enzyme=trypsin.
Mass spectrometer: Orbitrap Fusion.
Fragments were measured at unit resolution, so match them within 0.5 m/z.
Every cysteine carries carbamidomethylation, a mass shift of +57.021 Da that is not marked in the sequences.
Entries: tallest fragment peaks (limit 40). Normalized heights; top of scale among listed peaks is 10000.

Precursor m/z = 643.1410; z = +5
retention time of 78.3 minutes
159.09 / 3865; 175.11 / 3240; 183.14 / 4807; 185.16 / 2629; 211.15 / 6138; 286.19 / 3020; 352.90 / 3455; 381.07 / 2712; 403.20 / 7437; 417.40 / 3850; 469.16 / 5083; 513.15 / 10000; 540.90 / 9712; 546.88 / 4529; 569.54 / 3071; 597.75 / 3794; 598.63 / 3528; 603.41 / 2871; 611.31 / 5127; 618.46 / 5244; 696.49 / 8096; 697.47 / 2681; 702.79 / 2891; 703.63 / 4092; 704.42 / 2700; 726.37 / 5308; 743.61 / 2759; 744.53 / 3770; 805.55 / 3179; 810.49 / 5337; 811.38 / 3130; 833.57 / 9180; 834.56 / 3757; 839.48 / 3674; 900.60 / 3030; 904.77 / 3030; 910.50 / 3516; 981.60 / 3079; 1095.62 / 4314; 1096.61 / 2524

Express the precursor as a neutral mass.
3210.669 Da, from (m/z − 1.00728) × 5.

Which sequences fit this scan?
- TDRLPLHPPAHWDTVAPLVNAAIDHEAVR (prob. 99%)

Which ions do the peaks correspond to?
- immonium W, 159.09
- y1, 175.11
- b7^2, 417.40
- b14^3, 546.88
- b16^3, 603.41
- y5, 611.31
- b11^2, 618.46
- b6, 696.49
- b6 13C, 697.47
- y13^2 or b12-H2O^2, 702.79
- y6, 726.37
- b20^3, 744.53
- b7, 833.57
- b7 13C, 834.56
- y7, 839.48
- b16^2, 904.77
- y8, 910.50
- y9, 981.60
- y10, 1095.62
- y10 13C, 1096.61

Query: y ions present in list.
y1, y5, y6, y7, y8, y9 and y10.